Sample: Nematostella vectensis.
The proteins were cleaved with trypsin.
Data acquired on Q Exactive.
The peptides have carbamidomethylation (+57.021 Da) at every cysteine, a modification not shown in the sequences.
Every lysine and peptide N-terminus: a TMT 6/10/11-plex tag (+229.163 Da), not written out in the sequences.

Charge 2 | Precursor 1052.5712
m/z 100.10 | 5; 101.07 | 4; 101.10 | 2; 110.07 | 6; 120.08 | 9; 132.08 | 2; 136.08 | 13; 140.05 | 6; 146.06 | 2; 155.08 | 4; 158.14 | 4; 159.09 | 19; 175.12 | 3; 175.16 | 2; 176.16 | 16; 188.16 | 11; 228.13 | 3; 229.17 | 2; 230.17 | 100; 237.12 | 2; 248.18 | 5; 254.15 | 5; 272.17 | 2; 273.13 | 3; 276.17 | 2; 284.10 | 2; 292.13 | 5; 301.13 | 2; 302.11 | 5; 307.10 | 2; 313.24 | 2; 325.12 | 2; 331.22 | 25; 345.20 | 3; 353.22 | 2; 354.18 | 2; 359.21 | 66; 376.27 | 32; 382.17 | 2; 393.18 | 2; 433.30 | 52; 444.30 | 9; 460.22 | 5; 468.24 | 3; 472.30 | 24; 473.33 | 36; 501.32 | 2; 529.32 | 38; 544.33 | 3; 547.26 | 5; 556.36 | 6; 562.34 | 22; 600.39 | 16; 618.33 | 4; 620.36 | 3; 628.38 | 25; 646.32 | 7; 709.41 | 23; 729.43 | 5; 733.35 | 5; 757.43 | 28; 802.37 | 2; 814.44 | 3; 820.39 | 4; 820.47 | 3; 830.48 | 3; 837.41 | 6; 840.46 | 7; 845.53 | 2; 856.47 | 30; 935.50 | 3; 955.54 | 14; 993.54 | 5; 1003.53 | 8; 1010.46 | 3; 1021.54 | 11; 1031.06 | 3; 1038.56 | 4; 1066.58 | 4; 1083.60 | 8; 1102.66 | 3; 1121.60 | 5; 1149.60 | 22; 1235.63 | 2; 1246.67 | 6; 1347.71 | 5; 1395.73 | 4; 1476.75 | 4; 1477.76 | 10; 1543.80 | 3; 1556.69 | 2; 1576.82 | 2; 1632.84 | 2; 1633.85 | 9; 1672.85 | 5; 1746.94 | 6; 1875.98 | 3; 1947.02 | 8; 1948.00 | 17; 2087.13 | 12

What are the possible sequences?
ELGVETYQVFFEGK (confidence 99%)

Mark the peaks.
| m/z | ion |
|---|---|
| 230.17 | whole tag |
| 359.21 | b1 |
| 433.30 | y2 |
| 529.32 | b3 |
| 376.27 | y1 |
| 856.47 | y5 |
| 757.43 | b5 |
| 331.22 | a1 |
| 628.38 | b4 |
| 472.30 | b2 |
| 709.41 | y4 |
| 1149.60 | b8 |
| 562.34 | y3 |
| 600.39 | a4 |
| 955.54 | y6 |
| 136.08 | imm(Y) |
| 1021.54 | b7 |
| 444.30 | a2 |
| 120.08 | imm(F) |
| 1083.60 | y7 |
| 1003.53 | b7-H2O |
| 840.46 | b6-H2O |
| 1246.67 | y8 |
| 1347.71 | y9 |
| 729.43 | a5 |
| 993.54 | a7 |
| 292.13 | internal YQ |
| 1121.60 | a8 |
| 1476.75 | y10 |
| 1395.73 | b10 |
| 101.07 | imm(Q) |
| 1066.58 | y7-NH3 |
| 544.33 | y3-H2O |
| 228.13 | internal QV |
| 393.18 | internal TYQ |
| 1632.84 | y12 |
| 501.32 | a3 |

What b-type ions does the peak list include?
b1, b2, b3, b4, b5, b7, b8 and b10.